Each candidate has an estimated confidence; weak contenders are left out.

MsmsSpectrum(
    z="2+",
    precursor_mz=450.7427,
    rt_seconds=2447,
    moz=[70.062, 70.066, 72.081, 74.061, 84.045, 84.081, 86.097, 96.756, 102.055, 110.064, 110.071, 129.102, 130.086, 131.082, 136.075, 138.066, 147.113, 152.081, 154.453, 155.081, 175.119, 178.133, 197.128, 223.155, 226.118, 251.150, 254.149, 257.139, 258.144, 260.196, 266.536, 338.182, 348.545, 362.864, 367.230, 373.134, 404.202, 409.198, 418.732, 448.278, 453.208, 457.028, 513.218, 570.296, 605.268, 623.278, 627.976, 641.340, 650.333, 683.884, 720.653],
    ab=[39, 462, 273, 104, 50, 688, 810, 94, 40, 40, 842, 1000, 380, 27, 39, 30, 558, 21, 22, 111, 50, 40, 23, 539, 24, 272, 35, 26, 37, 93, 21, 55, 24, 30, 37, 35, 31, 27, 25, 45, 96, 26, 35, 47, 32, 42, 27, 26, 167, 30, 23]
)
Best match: HISDSTLK, probability 99%
Calculated monoisotopic mass: 899.4712 Da
Precursor mass error: -0.4 ppm
Share of listed intensity explained: 74%
Bonds covered: 5 of 7
Protein match: U5 small nuclear ribonucleoprotein 200 kDa helicase (TRIADDRAFT_51100, B3SBW2)
Residues: 1603-1610
Residues whose order the peaks leave open: H1-I2, S5-T6
Fragment annotation: 147.113 [y1 +K]; 260.196 [y2 +L]; 448.278 [y4 +ST]; 650.333 [y6 +SD]; 251.150 [b2 +HI]; 338.182 [b3 +S]; 453.208 [b4 +D]; 129.102 [y1-H2O]; 130.086 [y1-NH3]; 623.278 [b6-H2O]; 223.155 [a2]; 74.061 [immonium T]; 84.081 [immonium K-NH3]; 86.097 [immonium L/I]; 110.071 [immonium H]

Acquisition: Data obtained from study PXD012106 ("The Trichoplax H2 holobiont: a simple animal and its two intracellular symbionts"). The sample is from Trichoplax sp. H2. Experimental condition: material: whole animals. Digest: trypsin. Acquired on Q Exactive with HCD.